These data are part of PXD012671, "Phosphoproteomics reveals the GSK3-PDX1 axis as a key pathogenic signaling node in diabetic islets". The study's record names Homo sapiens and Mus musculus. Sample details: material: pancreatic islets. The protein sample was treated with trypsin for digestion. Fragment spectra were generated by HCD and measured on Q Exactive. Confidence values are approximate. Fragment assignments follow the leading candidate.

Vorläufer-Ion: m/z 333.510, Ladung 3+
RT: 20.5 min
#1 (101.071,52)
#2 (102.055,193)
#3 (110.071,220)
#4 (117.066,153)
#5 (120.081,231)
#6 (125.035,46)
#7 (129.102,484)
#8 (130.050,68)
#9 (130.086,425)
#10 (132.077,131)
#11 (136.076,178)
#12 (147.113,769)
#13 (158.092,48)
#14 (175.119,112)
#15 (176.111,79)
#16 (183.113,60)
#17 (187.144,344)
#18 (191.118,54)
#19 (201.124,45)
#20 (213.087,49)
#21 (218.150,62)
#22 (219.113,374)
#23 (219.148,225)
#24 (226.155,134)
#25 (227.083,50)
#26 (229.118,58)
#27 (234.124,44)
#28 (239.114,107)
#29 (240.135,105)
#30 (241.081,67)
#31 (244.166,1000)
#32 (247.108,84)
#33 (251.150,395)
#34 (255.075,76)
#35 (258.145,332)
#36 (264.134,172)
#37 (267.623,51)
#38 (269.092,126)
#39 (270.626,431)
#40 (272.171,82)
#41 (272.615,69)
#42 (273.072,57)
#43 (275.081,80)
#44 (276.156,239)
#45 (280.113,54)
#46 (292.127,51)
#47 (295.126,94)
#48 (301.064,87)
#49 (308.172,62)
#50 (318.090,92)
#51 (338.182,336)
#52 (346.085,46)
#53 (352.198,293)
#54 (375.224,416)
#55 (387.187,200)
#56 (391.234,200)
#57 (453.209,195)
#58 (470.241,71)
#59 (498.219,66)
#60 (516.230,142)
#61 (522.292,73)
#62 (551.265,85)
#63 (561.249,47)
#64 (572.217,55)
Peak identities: 102.055 -> immonium E | 110.071 -> immonium H | 129.102 -> y1-18 | 130.086 -> y1-17 | 147.113 -> y1 | 251.150 -> b2 | 258.145 -> y2-18 | 267.623 -> y4^2 | 276.156 -> y2 | 352.198 -> b3 | 387.187 -> y3-18 | 516.230 -> y4-18
Peptide candidates:
1) LHTLEEEK (0.99)
Mods: none
Calculated monoisotopic mass: 997.5080 Da
Explained intensity: 35%
Bond coverage: 5 of 7
Order taken from the database: L1-H2